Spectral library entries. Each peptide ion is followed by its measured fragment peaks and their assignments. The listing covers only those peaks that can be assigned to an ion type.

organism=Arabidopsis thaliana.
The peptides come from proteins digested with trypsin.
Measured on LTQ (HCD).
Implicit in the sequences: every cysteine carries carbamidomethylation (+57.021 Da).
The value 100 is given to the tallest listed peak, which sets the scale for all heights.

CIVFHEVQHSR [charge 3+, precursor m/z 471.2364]
101.071 [14] = Q immonium;
102.055 [12] = E immonium;
110.071 [45] = H immonium;
120.081 [44] = F immonium;
133.043 [19] = a1;
175.119 [44] = y1;
246.127 [100] = a2;
262.150 [12] = y2;
274.121 [15] = b2;
357.177 [10] = int(EVQ);
384.203 [9] = int(VFH);
399.210 [15] = y3;
446.722 [58] = y7++;
520.256 [26] = b4;
527.269 [19] = y4;
569.790 [27] = y9++;
626.336 [26] = y5;
755.379 [30] = y6;
892.434 [8] = y7
Reliability: near certain, 99%

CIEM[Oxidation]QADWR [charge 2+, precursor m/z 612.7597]
101.071 [10] = Q immonium;
104.053 [20] = M immonium;
133.043 [17] = a1;
175.118 [25] = y1;
246.126 [100] = a2;
274.121 [16] = b2;
361.197 [49] = y2;
403.163 [9] = b3;
675.314 [9] = y5;
822.352 [8] = y6;
887.399 [25] = y7-CH4SO;
951.393 [18] = y7
Reliability: near certain, 99%

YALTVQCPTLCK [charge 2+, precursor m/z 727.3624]
101.071 [16] = Q immonium;
129.102 [36] = y1-H2O;
130.086 [10] = y1-NH3;
136.076 [100] = Y immonium;
147.113 [22] = y1;
207.113 [32] = a2;
235.107 [65] = b2;
307.142 [21] = y2;
329.184 [17] = int(TVQ);
348.193 [10] = b3;
431.228 [13] = b4-H2O;
618.328 [28] = y5;
778.357 [19] = y6;
889.387 [17] = y7-NH3;
906.417 [17] = y7;
1005.482 [24] = y8;
1106.532 [25] = y9;
1219.624 [9] = y10
Reliability: near certain, 99%